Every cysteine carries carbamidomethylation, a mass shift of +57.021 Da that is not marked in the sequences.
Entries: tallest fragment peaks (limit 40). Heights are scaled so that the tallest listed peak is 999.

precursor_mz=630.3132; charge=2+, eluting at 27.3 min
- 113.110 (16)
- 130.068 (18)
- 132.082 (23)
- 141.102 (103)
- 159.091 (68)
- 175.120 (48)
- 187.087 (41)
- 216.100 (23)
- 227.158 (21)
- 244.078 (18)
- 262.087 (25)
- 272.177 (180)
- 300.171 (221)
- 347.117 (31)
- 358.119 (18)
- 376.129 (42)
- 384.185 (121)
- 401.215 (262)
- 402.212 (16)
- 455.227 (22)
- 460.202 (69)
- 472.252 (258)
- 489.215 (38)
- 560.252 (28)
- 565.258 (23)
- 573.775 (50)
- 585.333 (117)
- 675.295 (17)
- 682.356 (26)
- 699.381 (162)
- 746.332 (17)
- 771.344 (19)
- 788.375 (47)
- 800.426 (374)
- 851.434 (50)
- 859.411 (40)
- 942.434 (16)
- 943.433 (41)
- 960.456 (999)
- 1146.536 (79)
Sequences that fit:
1) IWCTNLAPER (0.99)
Mods: only the fixed ones; Elemental formula: C55H86N16O16S; Error: -0.8 ppm; Share of listed intensity explained: 91%; Cleavages seen: 8 of 9; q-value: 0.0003
Fragment assignments:
ion	m/z
y1	175.120
y3	401.215
y4	472.252
y5	585.333
y6	699.381
y7	800.426
y8	960.456
y9	1146.536
y9++	573.775
b2	300.171
b3	460.202
b5	675.295
b6	788.375
b7	859.411
y3-NH3	384.185
y4-NH3	455.227
y6-NH3	682.356
y8-H2O	942.434
y8-NH3	943.433
y9-NH3++	565.258
b6-NH3	771.344
a2	272.177
int TN	216.100
int CT-H2O	244.078
int CT	262.087
int WC	347.117
int CTN-H2O	358.119
int CTN	376.129
int CTNL	489.215
Imm-W	159.091

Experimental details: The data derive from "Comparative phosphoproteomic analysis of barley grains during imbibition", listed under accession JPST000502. Embryos from imbibed half-grains were extracted in 8 M urea, digested with Lys-C and trypsin, and SDB-XC desalted. Phosphopeptides were enriched by HAMMOC titania tips and analysed by LC-MS/MS on a TripleTOF 5600. Experimental condition: organism: Hordeum vulgare; strain: Golden Promise; material: embryo; extract: phosphopeptide enrichment (HAMMOC, titania). The digesting enzyme was trypsin. Mass spectrometer: TripleTOF 5600.